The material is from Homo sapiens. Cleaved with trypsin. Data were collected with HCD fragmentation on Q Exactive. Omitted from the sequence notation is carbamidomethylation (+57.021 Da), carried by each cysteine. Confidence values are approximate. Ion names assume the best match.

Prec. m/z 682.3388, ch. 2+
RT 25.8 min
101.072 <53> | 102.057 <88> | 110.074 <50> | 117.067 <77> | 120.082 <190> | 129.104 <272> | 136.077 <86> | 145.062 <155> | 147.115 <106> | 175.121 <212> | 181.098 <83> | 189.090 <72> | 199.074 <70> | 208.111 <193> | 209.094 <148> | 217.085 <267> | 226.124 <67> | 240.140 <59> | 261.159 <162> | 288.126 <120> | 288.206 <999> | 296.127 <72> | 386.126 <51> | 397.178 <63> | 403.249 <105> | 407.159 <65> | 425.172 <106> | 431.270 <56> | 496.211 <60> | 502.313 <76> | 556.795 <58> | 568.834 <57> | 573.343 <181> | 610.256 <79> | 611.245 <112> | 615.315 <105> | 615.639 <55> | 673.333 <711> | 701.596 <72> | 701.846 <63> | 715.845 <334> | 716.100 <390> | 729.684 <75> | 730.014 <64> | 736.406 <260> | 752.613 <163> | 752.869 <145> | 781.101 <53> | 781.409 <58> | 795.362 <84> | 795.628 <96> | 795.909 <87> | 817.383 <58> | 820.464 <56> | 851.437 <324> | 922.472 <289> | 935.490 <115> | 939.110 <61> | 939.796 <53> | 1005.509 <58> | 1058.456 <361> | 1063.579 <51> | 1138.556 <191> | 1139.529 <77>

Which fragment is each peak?
175.121 → y1 +R
288.206 → y2 +I
573.343 → y5 +AVD
736.406 → y6 +Y
851.437 → y7 +D
922.472 → y8 +A
1138.556 → y10 +SE
226.124 → b2 +QP
208.111 → b2-H2O
209.094 → b2-NH3
296.127 → b3-NH3
425.172 → b4-NH3
496.211 → b5-NH3
610.256 → b6-H2O
611.245 → b6-NH3
1058.456 → b10-H2O
101.072 → a1
673.333 → precursor-H2O 2+
189.090 → int SE-CO
199.074 → int SE-H2O
217.085 → int SE
102.057 → imm. E
136.077 → imm. Y

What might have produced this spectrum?
1. QPSEADYAVDIR: 99%

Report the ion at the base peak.
The annotation at m/z 288.206 is y2, which stands for the last 2 residues (IR), charge 1+.

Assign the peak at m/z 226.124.
The ion at m/z 226.124 is b2, corresponding to the first 2 residues (QP), charge 1+.

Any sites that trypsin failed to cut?
None present.

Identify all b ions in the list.
b2.